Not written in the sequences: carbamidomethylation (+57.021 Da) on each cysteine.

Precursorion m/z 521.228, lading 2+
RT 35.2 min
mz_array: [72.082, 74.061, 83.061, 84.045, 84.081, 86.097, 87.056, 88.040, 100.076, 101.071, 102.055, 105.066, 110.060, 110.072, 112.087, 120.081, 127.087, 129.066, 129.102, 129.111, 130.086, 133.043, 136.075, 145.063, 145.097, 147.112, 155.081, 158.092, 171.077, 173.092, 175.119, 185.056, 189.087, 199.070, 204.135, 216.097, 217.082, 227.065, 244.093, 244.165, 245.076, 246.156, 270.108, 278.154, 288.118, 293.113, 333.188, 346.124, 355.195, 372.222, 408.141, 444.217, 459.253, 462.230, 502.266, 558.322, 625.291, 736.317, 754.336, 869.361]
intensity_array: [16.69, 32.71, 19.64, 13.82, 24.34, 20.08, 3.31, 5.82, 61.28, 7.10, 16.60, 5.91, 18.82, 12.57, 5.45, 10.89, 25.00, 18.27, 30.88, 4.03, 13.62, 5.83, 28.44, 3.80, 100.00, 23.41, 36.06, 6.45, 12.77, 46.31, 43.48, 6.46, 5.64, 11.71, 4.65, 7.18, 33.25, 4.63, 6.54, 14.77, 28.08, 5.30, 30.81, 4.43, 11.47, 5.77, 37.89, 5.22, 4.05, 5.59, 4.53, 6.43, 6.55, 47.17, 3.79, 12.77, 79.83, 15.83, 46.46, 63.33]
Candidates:
  ATDEYESAR (prob. 99%)
Modified residues: none
Theoretical neutral mass: 1040.4411 Da
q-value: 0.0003
Observed mass: 1040.441 Da
Annotated peaks:
imm T: 74.06
imm E-H2O: 84.05
imm D: 88.04
imm E: 102.06
imm R-NH3: 112.09
imm Y: 136.08
a2: 145.10
b2-H2O: 155.08
y1-NH3: 158.09
b2: 173.09
y1: 175.12
int TD-CO: 189.09
int TD-H2O: 199.07
int TD: 217.08
int DE-H2O: 227.07
int DE: 245.08
y2: 246.16
b3-H2O: 270.11
b3: 288.12
int EY: 293.11
y3: 333.19
int TDE: 346.12
int DEY: 408.14
y4-H2O: 444.22
y4: 462.23
y5: 625.29
y6-H2O: 736.32
y6: 754.34
y7: 869.36

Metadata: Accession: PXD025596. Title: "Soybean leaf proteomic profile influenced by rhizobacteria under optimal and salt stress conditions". Source organism: Glycine max. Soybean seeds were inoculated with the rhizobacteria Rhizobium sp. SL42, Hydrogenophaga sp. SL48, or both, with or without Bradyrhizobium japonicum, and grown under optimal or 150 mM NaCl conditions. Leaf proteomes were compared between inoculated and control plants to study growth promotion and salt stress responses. Conditions of this sample: material: leaf; setting: growth chamber, vermiculite; time: 28 days after planting. The protease used was trypsin. The instrument used was Q Exactive HF.